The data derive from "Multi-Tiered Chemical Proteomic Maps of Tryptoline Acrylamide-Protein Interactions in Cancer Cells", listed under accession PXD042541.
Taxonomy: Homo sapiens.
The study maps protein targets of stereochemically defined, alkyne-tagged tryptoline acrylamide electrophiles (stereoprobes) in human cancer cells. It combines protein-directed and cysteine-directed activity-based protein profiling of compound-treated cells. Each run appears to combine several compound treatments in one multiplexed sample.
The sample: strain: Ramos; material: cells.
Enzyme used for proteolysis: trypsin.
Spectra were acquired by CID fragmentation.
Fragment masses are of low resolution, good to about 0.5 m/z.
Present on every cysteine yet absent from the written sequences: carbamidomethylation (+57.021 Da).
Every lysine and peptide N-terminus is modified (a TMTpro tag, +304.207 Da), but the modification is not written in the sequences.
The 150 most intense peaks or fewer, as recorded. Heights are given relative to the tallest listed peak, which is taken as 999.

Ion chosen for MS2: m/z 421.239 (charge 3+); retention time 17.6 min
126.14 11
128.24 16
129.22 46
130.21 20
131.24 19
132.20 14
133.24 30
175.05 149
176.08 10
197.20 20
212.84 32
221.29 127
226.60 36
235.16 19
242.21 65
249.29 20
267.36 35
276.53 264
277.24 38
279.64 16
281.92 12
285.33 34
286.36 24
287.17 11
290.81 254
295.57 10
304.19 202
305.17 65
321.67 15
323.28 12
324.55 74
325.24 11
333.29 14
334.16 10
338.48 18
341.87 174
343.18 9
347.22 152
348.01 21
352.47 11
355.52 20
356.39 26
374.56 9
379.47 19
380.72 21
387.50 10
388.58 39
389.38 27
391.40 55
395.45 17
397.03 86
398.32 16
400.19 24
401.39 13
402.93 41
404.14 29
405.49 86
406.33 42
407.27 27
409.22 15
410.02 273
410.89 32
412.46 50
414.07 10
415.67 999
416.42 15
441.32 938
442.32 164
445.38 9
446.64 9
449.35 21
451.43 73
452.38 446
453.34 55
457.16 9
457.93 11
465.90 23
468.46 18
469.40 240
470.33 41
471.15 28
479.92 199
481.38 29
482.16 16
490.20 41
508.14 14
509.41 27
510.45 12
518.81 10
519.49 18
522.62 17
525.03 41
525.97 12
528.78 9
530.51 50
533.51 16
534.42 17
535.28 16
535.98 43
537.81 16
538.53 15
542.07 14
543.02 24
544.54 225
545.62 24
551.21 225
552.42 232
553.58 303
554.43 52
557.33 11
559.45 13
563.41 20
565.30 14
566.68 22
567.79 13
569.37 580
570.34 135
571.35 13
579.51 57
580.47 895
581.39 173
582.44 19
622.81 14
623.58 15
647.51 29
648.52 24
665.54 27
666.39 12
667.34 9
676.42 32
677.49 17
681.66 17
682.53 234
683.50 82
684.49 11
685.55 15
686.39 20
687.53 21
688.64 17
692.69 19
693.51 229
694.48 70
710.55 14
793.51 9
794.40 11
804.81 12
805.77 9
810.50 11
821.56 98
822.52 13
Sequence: FQLQHER (confident, 99%)
Modifications: only the fixed ones
Elemental formula: C50[13C]7H89N15[15N]2O15
Bonds covered: 6 of 6
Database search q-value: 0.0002
Ion assignments: 415.67 p-18^3, 441.32 y3, 580.47 b2, 569.37 y4, 452.38 b1, 290.81 b2^2, 682.53 y5, 552.42 a2, 693.51 b3, 544.54 b6^2, 304.19 y2, 479.92 b5^2, 341.87 y5^2, 581.39 b2+i, 442.32 y3+i, 175.05 y1, 570.34 y4+i, 221.29 y3^2, 821.56 b4, 397.03 y6-18^2, 683.50 y5+i, 694.48 b3+i, 453.34 b1+i, 285.33 y4^2, 665.54 a3, 563.41 b2-17, 822.52 b4+i